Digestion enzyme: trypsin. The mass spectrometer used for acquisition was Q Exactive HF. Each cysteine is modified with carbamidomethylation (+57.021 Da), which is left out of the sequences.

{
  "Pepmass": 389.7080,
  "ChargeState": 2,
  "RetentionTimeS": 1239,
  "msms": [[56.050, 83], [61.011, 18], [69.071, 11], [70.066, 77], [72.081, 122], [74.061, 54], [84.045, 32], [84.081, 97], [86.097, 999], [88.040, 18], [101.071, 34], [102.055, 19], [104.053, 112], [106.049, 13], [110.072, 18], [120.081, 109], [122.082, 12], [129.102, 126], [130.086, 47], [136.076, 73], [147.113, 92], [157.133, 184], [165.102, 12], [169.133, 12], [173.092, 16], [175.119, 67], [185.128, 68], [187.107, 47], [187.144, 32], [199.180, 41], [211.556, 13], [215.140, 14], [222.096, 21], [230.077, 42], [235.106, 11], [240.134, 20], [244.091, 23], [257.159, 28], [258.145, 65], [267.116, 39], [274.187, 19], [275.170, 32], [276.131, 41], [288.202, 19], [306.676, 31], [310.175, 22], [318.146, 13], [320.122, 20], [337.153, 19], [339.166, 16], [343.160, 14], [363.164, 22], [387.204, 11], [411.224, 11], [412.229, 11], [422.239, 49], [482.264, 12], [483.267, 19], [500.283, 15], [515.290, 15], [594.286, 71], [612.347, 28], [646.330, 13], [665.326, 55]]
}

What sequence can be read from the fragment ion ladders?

A precursor at m/z 389.7080 with charge 2+ means a neutral mass of 777.401 Da.

y series, read from the C-terminus, beginning at water plus a proton (19.018):
y1 147.113: +128.095 = K
y2 275.170: +128.057 = Q
y3 422.239: +147.069 = F
y5 594.286: +172.047 = tentatively D + G, order unknown
y6 665.326: +71.040 = A
Subtracting the last y ion from MH+: 113.08 = L/I

Putting the steps together: LA{172.047}FQK. This is not a full sequence. Any L could be I.

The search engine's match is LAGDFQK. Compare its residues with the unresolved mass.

- GD: calculated 172.048, observed 172.047
The peptide's calculated mass is 777.402 Da.

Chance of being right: 98%
Fragment annotation: 86.097 imm L/I | 157.133 a2 | 129.102 y1-18 | 120.081 imm F | 84.081 imm K-17 | 147.113 y1 | 594.286 y5 | 185.128 b2 | 258.145 y2-17 | 665.326 y6 | 422.239 y3 | 130.086 y1-17 | 276.131 internal-FQ | 101.071 imm Q | 84.045 imm Q-17 | 275.170 y2 | 257.159 y2-18 | 244.091 internal-AGD | 320.122 internal-GDF | 88.040 imm D | 339.166 b4-18